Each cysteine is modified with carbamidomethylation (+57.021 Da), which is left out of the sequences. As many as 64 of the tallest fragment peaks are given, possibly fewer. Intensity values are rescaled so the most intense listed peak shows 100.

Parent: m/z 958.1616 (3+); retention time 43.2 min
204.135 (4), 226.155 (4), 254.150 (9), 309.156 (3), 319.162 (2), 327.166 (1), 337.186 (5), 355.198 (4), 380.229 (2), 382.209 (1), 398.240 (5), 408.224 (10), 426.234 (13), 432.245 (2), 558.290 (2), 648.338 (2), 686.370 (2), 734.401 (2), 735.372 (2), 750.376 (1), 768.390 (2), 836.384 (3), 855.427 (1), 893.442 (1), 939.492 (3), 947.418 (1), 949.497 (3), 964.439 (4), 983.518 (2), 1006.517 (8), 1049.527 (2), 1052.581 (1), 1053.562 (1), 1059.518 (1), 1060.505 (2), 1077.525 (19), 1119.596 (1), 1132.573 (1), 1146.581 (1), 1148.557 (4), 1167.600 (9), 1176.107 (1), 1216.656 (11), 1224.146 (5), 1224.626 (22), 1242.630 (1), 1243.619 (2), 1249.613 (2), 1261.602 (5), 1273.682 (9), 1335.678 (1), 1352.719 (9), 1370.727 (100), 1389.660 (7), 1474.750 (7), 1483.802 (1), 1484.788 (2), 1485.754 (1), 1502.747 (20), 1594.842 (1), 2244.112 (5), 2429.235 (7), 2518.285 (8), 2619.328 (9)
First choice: PGVTAPSGTSKYDQIPGPLGSQSSKLDGK
ID confidence: confident, 99%
Modified residues: none
Formula: C124H202N34O44
Calculated mass: 2871.4614 Da
Backbone bonds with an ion: 19 of 28
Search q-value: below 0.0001
Protein: Putative trihydroxynaphthalene reductase (tih, A7DWM6)
Species: Sordaria macrospora
Matched peaks:
204.135 4 y2
226.155 4 a3
254.150 9 b3
309.156 3 unknown
319.162 2 y3
327.166 1 unknown
337.186 5 b4-H2O
355.198 4 b4
380.229 2 unknown
382.209 1 unknown
398.240 5 a5
408.224 10 b5-H2O
426.234 13 b5
432.245 2 y4
558.290 2 int PSGTSK
648.338 2 unknown
686.370 2 unknown
734.401 2 y7
735.372 2 unknown
750.376 1 b9-H2O
768.390 2 b9
836.384 3 unknown
855.427 1 b10
893.442 1 unknown
939.492 3 unknown
947.418 1 unknown
949.497 3 y9
964.439 4 unknown
983.518 2 b11
1006.517 8 y10
1049.527 2 unknown
1052.581 1 unknown
1053.562 1 unknown
1059.518 1 unknown
1060.505 2 unknown
1077.525 19 unknown
1119.596 1 y11
1132.573 1 unknown
1146.581 1 b12
1148.557 4 b24-NH3^2+
1167.600 9 unknown
1176.107 1 unknown
1216.656 11 y12
1224.146 5 unknown
1224.626 22 unknown
1242.630 1 unknown
1243.619 2 unknown
1249.613 2 unknown
1261.602 5 b13
1273.682 9 y13
1335.678 1 unknown
1352.719 9 y14-H2O
1370.727 100 y14
1389.660 7 b14
1474.750 7 a15
1483.802 1 y15
1484.788 2 unknown
1485.754 1 unknown
1502.747 20 b15
1594.842 1 y16-NH3
2244.112 5 unknown
2429.235 7 y24-H2O
2518.285 8 y25
2619.328 9 y26

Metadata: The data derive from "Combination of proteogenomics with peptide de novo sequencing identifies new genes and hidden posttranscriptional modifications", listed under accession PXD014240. Species: Sordaria macrospora. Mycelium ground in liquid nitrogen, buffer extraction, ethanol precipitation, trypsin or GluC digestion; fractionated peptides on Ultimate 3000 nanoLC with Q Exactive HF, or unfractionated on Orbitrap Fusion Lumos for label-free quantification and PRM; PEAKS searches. Sample details: strain: R19027 (wild type); genotype: wild type; genome: PRJNA391581; material: mycelium; time: 7 days; medium: BMM liquid medium; method: trypsin digestion, pH 8. Peptides were generated by digestion with trypsin.